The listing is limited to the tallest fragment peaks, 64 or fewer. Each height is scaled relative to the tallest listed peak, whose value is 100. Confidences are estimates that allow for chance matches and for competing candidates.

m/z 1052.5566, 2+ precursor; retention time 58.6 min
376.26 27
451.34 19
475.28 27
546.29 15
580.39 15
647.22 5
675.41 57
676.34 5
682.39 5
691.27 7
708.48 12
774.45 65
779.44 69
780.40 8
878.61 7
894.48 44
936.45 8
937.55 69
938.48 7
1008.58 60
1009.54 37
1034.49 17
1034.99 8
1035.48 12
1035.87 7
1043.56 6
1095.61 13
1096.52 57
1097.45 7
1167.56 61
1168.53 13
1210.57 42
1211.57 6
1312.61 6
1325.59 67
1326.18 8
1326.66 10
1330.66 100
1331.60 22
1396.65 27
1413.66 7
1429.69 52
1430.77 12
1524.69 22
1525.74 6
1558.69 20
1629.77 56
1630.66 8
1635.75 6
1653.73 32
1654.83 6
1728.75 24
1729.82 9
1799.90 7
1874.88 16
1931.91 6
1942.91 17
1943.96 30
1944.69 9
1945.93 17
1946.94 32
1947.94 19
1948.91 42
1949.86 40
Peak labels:
- 451.34: y1
- 580.39: y2
- 708.48: y3
- 779.44: y4
- 894.48: y5
- 1096.52: y7
- 1167.56: y8
- 1330.66: y9
- 1429.69: y10
- 1558.69: y11
- 1629.77: y12
- 1728.75: y13
- 376.26: b1
- 475.28: b2
- 546.29: b3
- 675.41: b4
- 774.45: b5
- 937.55: b6
- 1008.58: b7
- 1095.61: b8
- 1210.57: b9
- 1325.59: b10
- 1396.65: b11
- 1524.69: b12
- 1653.73: b13
- 691.27: y3-NH3
- 1312.61: y9-H2O
- 1635.75: b13-H2O
- 1043.56: precursor-H2O^2
- 676.34: b4 iso1
- 780.40: y4 iso1
- 938.48: b6 iso1
- 1097.45: y7 iso1
- 1168.53: y8 iso1
- 1211.57: b9 iso1
- 1331.60: y9 iso1
- 1430.77: y10 iso1
- 1525.74: b12 iso1
- 1630.66: y12 iso1
- 1654.83: b13 iso1
- 1729.82: y13 iso1
Proposed peptide: (+304.21)-AVAEVYASDDAQEK(+304.21), probability 99%
Chemical formula: C79[13C]14H148N18[15N]4O32
Matched intensity: 76%
Organism: Streptomyces formicae
Neutral mass: 2103.099 Da

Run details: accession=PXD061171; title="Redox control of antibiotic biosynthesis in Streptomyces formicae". Sample from Streptomyces formicae. Recorded for this sample: material: whole-cell biomass; medium: SFM agar; time: 5 days growth. The digest was prepared with trypsin. Run on Orbitrap Eclipse, fragmented with CID. Fragment tolerance: 0.5 m/z.